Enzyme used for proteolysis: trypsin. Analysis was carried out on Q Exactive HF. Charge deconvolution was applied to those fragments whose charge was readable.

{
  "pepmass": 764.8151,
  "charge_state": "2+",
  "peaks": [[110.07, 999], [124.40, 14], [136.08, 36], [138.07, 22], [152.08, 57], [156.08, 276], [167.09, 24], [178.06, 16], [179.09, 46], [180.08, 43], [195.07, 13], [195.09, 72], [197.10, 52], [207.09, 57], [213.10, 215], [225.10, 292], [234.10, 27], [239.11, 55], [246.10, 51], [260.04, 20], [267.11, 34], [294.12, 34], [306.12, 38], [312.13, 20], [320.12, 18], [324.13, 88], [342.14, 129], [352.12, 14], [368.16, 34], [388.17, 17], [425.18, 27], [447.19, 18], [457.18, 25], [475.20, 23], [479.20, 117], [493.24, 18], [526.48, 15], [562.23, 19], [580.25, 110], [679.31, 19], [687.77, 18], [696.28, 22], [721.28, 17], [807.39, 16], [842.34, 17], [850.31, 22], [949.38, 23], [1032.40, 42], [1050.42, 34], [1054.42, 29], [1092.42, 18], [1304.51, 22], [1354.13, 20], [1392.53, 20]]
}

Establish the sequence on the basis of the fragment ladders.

The precursor ion (m/z 764.8151, charge 2+) has a neutral mass of 1527.616 Da.

y ladder, starting at 19.018 for water plus a proton, read from the C-terminus:
y1 156.08: +137.06 = H
y2 213.10: +57.02 = G
y3 342.14: +129.04 = E
y4 479.20: +137.06 = H
y5 580.25: +101.05 = T
y6 679.31: +99.06 = V
y7 807.39: +128.08 = Q
How far from the last y ion to MH+? 721.23 = a gap (residues unknown)

b ions, from the N-terminus, starting at a proton (1.007):
b2 225.10: +224.09 = a gap that fits H + S (order open)
b3 312.13: +87.03 = S
b4 475.20: +163.07 = Y
b5 562.23: +87.03 = S
b7 850.31: +288.08 = a gap that fits C(+57.02) + Q (order open)
b8 949.38: +99.07 = V
b9 1050.42: +101.04 = T

b 562.23 plus y 807.39 differs from the neutral mass plus two protons by 160.01 = C(+57.02)

Partial sequence: [224.09 Da]SYSC(+57.02)QVTHEGH.

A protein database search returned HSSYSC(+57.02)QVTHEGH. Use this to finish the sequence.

224.09 = HS (calculated 224.091)
The whole peptide comes to 1527.616 Da, against 1527.616 measured.

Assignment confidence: 99%
What each peak is:
| m/z | ion |
|---|---|
| 110.07 | imm(H) |
| 225.10 | b2+ |
| 156.08 | y1+ |
| 213.10 | y2+ |
| 342.14 | y3+ |
| 479.20 | y4+ |
| 580.25 | y5+ |
| 324.13 | y3-H2O+ |
| 195.09 | y2-H2O+ |
| 207.09 | b2-H2O+ |
| 239.11 | internal-TH |
| 197.10 | a2+ |
| 1032.40 | b9-H2O+ |
| 136.08 | imm(Y) |
| 368.16 | internal-THE |
| 267.11 | internal-HE |
| 1050.42 | b9+ |
| 294.12 | b3-H2O+ |
| 1054.42 | y9+ |
| 425.18 | internal-THEG |
| 457.18 | b4-H2O+ |
| 949.38 | b8+ |
| 475.20 | b4+ |
| 138.07 | y1-H2O+ |
| 850.31 | b7+ |
| 1304.51 | y11+ |
| 696.28 | y12++ |
| 312.13 | b3+ |
| 562.23 | b5+ |
| 679.31 | y6+ |
| 687.77 | y12-NH3++ |
| 388.17 | internal-C(+57.02)QV |
| 807.39 | y7+ |